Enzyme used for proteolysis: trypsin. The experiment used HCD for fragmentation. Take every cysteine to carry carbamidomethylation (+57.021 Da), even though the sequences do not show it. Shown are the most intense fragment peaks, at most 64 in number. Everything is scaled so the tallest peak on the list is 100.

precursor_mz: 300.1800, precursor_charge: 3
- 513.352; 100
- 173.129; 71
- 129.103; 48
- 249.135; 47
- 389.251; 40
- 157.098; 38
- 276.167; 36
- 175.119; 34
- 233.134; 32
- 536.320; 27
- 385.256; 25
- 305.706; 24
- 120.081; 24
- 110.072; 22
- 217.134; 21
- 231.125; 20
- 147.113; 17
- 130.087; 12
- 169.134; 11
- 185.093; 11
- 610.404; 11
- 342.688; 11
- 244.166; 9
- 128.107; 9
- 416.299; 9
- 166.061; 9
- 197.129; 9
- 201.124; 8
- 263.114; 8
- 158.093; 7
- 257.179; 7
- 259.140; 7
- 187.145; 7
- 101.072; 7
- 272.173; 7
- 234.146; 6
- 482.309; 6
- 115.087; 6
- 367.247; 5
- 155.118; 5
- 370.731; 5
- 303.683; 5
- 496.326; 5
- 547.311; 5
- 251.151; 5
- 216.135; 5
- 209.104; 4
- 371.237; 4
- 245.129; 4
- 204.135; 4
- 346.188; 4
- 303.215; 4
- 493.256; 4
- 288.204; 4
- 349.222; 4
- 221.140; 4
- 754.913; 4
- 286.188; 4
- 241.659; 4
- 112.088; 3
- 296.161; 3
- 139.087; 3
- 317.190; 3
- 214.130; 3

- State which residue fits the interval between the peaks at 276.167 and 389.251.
  The two peaks differ by 113.084; this matches leucine or isoleucine (L/I), residue mass 113.084.

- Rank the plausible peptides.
  KHPFLTR - 99%

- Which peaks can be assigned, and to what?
  175.119 [y1], 276.167 [y2], 389.251 [y3], 536.320 [y4], 317.190 [y5++], 158.093 [y1-NH3], 259.140 [y2-NH3], 371.237 [y3-H2O], 249.135 [b2-NH3], 346.188 [b3-NH3], 493.256 [b4-NH3], 110.072 [H immonium], 112.088 [R-NH3 immonium], 120.081 [F immonium]